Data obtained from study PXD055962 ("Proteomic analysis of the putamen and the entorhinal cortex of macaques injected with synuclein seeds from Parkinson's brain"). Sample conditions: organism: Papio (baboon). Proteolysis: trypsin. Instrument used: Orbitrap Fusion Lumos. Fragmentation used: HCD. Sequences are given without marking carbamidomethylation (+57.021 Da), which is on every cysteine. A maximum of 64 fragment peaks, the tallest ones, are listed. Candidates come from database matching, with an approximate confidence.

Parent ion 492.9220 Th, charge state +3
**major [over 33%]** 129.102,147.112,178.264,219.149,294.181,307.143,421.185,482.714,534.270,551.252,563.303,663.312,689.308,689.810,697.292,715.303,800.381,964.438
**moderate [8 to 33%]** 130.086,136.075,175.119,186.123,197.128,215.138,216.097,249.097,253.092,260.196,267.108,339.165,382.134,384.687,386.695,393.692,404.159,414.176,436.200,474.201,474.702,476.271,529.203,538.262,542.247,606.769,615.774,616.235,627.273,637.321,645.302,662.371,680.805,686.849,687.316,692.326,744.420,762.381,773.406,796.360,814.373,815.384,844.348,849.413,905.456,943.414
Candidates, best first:
1. SQDKLDQVSSEIK | highly likely, 90%
PTMs: none; Molecular formula: C61H105N17O25; Precursor error: -1.7 ppm; Share of listed intensity explained: 19%; Bond coverage: 7 of 12; Protein: Very-long-chain 3-oxoacyl-CoA reductase (HSD17B12, A0A096N4Y8); Observed mass: 1475.744 Da; Order not shown by the fragments: S1-Q2, D3-L5, D6-Q7, S10-E11
Fragment assignments: y(1) +K 147.112 | y(2) +I 260.196 | y(4) +SE 476.271 | y(5) +S 563.303 | y(6) +V 662.371 | y(8) +DQ 905.456 | b(2) +SQ 216.097 | b(7) 815.384 | y(1)-H2O 129.102 | y(1)-NH3 130.086 | y(7)-NH3 773.406 | y(12)-NH3++ 686.849
Likely co-fragmented peptide: VFEHDSVELNCK (3+), giving y(2) 307.143 | y(3) 421.185 | y(4) 534.270 | y(5) 663.312 | b(6) 715.303 | y(6) 762.381 | b(7) 814.373 | y(7) 849.413 | b(8) 943.414 | y(8) 964.438